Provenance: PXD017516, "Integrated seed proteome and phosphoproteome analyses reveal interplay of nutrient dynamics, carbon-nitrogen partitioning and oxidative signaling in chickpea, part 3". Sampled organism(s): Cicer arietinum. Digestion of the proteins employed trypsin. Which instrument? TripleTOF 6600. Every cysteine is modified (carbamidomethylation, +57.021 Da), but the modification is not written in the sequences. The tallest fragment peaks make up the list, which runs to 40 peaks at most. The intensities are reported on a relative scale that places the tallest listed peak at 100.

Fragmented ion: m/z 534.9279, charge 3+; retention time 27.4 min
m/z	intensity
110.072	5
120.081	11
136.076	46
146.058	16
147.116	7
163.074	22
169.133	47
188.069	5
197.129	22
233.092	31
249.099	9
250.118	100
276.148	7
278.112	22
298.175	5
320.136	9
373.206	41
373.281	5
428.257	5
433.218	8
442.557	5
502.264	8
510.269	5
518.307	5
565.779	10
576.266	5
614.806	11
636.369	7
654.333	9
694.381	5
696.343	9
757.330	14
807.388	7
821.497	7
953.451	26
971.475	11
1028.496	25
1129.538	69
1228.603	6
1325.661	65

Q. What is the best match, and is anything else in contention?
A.
1. NYPVTGFQWHPEK (prob. 99%)

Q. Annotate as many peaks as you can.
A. 250.118 -> a2, 1129.538 -> y9, 1325.661 -> y11, 169.133 -> int(PV-28), 136.076 -> imm(Y), 373.206 -> y3, 953.451 -> y7-18, 1028.496 -> y8, 278.112 -> b2, 197.129 -> int(PV), 120.081 -> imm(F), 614.806 -> y10^2, 971.475 -> y7, 654.333 -> y11-18^2, 696.343 -> y5, 502.264 -> int(PVTGF), 1228.603 -> y10, 110.072 -> imm(H), 298.175 -> int(PVT), 442.557 -> y11^3, 510.269 -> y4